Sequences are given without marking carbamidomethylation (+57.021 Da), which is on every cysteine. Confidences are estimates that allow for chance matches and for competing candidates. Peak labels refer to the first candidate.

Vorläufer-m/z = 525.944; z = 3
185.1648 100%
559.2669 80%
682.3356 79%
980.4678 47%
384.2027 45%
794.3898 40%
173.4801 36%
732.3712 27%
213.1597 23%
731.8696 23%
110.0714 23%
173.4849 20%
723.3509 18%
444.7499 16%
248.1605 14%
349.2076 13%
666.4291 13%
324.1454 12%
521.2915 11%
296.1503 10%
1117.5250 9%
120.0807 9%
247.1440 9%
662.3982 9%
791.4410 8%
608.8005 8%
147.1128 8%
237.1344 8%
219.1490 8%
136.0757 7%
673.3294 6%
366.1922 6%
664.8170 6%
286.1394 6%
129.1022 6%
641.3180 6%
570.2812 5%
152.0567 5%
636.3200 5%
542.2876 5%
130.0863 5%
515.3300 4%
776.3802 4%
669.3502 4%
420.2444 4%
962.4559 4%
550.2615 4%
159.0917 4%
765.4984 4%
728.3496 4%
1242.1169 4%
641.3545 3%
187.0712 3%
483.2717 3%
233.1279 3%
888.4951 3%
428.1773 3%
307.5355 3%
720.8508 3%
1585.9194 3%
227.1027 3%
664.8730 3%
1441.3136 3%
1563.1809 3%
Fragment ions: [(147.1128, "y1 +K"), (248.1605, "y2 +T"), (349.2076, "y3 +T"), (420.2444, "y4 +A"), (521.2915, "y5 +T"), (636.3200, "y6 +D"), (723.3509, "y7 +S"), (794.3898, "y8 +A"), (980.4678, "y9 +W"), (1117.5250, "y10 +H"), (559.2669, "y10^2+"), (608.8005, "y11^2+ +V"), (682.3356, "y12^2+ +F"), (731.8696, "y13^2+ +V"), (213.1597, "b2 +LV"), (129.1022, "y1-18"), (130.0863, "y1-17"), (776.3802, "y8-18"), (962.4559, "y9-18"), (550.2615, "y10-18^2+"), (673.3294, "y12-18^2+"), (185.1648, "a2"), (219.1490, "internal-VF-28"), (237.1344, "internal-VH"), (247.1440, "internal-VF"), (296.1503, "internal-HW-28"), (324.1454, "internal-HW"), (384.2027, "internal-FVH"), (483.2717, "internal-VFVH"), (570.2812, "internal-FVHW"), (110.0714, "imm. H"), (120.0807, "imm. F"), (159.0917, "imm. W"), (732.3712, "y13^2+ M+1")]
Ranking:
* LVFVHWASDTATTK - firm
Theoretical neutral mass: 1574.8093 Da | Precursor neutral mass: 1574.810 Da

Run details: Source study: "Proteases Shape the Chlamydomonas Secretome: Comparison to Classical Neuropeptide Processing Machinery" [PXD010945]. Sampled organism(s): Chlamydomonas reinhardtii. Sample conditions: material: soluble secretome of mating gametes; extract: SDS-PAGE gel slice, tryptic digest. The proteins had been digested by trypsin. Mass spectrometer: Orbitrap Fusion. Fragmentation method: HCD.